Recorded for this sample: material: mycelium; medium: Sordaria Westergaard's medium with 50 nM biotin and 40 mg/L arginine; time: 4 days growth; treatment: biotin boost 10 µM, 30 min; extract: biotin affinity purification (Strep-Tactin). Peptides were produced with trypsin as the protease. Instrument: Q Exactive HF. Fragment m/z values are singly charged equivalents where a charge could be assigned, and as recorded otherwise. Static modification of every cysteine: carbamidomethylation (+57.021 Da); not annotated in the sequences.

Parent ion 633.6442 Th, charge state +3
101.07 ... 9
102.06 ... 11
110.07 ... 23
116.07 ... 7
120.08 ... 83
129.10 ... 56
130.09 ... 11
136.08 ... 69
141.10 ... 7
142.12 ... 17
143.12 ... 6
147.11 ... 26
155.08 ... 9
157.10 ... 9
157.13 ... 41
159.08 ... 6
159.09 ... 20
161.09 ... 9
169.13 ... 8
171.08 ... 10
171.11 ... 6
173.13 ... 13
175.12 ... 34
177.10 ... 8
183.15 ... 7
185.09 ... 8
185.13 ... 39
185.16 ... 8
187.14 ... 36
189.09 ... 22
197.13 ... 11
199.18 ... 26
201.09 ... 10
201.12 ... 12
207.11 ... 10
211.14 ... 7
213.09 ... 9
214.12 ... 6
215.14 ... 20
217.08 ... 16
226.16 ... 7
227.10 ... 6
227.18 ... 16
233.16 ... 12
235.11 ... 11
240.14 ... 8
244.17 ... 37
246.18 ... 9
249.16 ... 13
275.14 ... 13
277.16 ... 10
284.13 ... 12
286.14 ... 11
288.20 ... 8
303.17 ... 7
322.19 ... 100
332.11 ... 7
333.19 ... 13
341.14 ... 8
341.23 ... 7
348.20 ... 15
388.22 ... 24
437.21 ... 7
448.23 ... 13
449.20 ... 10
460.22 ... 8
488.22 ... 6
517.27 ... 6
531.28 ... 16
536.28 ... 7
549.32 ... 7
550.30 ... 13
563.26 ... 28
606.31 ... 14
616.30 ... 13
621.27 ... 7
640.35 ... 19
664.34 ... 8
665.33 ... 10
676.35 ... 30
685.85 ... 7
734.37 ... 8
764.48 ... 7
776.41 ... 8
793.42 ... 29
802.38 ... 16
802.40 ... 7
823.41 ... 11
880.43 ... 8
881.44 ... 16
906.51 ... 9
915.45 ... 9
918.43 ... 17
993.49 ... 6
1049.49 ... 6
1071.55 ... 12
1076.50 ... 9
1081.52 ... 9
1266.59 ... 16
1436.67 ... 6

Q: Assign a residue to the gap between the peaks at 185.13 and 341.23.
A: The observed gap, 156.10, agrees with the residue mass of arginine (R), 156.10.

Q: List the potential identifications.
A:
* ALRPSDYDTGFLDCLR (confident)

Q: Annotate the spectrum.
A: {"y(1)+ +R": 175.12, "y(2)+ +L": 288.20, "y(3)+ +C": 448.23, "y(4)+ +D": 563.26, "y(5)+ +L": 676.35, "y(6)+ +F": 823.41, "y(7)+ +G": 880.43, "b(2)+ +AL": 185.13, "b(3)+ +R": 341.23, "b(6)+ +PSD": 640.35, "b(8)+ +YD": 918.43, "b(10)+ +TG": 1076.50, "a(2)+": 157.13, "imm(F)": 120.08, "imm(Y)": 136.08}